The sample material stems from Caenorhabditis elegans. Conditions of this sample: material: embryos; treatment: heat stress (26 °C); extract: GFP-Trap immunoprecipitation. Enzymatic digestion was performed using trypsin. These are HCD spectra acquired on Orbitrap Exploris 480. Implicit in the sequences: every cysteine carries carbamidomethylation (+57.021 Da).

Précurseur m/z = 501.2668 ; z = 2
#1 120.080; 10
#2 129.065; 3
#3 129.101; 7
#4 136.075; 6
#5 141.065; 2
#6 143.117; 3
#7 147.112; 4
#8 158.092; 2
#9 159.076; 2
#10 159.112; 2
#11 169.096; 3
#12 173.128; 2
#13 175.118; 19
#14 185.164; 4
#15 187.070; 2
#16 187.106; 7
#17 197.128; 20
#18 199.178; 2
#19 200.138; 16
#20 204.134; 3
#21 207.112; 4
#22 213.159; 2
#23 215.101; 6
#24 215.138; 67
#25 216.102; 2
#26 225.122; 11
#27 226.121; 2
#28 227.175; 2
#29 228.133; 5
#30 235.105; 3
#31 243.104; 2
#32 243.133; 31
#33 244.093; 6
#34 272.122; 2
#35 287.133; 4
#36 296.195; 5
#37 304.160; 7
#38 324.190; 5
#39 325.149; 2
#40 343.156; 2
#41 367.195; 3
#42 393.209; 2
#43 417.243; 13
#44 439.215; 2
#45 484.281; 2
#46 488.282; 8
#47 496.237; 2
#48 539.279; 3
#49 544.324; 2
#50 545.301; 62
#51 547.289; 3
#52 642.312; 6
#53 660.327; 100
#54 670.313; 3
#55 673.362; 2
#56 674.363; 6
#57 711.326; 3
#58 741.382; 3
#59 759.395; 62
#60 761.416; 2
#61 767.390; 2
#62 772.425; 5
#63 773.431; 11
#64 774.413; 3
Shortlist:
#1 ELVDGAIER	99%
Modified residues: none; Calculated mass: 1000.5189 Da; Mass error: +0.1 ppm; Bond coverage: 7 of 8; Neutral mass: 1000.519 Da; Residues the ladder does not order: E1-L2
Fragment assignments: 129.065 (int(GA)), 158.092 (y1-17), 175.118 (y1), 185.164 (int(LV-28)), 187.106 (int(VD-28)), 213.159 (int(LV)), 215.101 (int(VD)), 215.138 (a2), 216.102 (int(VD) 13C), 225.122 (b2-18), 243.133 (b2), 244.093 (int(DGA)), 272.122 (int(VDG)), 287.133 (y2-17), 304.160 (y2), 324.190 (b3-18), 343.156 (int(VDGA)), 417.243 (y3), 439.215 (b4-18), 488.282 (y4), 496.237 (b5-18), 545.301 (y5), 642.312 (y6-18), 660.327 (y6), 741.382 (y7-18), 759.395 (y7)